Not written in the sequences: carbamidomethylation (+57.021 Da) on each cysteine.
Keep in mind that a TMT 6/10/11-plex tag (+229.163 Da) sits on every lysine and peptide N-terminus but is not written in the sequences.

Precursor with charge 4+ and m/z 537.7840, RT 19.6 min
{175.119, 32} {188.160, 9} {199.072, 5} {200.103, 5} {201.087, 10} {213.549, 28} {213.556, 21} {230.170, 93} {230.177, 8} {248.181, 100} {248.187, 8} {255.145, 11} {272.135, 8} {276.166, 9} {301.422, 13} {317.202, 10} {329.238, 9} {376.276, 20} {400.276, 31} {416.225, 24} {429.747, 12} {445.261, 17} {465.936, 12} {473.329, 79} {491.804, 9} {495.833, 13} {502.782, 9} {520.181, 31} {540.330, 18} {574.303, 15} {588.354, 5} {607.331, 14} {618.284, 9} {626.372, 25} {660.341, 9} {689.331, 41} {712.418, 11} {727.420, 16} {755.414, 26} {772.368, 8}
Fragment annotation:
230.170,cleaved tag
317.202,b1
376.276,y1
445.261,b2
473.329,y2
491.804,y6-NH3^2
540.330,y7-NH3^2
574.303,b3
588.354,y3
689.331,b4
772.368,b11-NH3^2
Possible sequences:
  SQEDM(+15.99)SEPVRRDPK	firm, 99%
PTMs: oxidation on M5
Formula: C83[13C]8H152N24[15N]2O31S
Precursor error: +1.0 ppm
Matched intensity: 38%
Backbone bonds with an ion: 7 of 13
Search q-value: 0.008
Source protein: CLIP-associating protein 2 (Clasp2, Q8BRT1)
Position in protein: 947-960
Protein's organism: Mus musculus
Precursor neutral mass: 2147.107 Da
Residues whose order the peaks leave open: M5-R11

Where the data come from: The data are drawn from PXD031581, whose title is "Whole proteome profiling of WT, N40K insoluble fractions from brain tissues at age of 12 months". Sample from Mus musculus. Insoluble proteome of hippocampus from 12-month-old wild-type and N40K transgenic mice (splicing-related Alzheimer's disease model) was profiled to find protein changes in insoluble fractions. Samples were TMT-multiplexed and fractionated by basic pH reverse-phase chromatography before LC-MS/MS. Recorded for this sample: run type: fraction series; material: hippocampus; time: 12 months of age; extract: RIPA-insoluble fraction (8 M urea, 2% SDS); tmt mix: wild type and N40K transgenic; fraction: 25. Enzyme: trypsin. These are HCD spectra acquired on Q Exactive HF.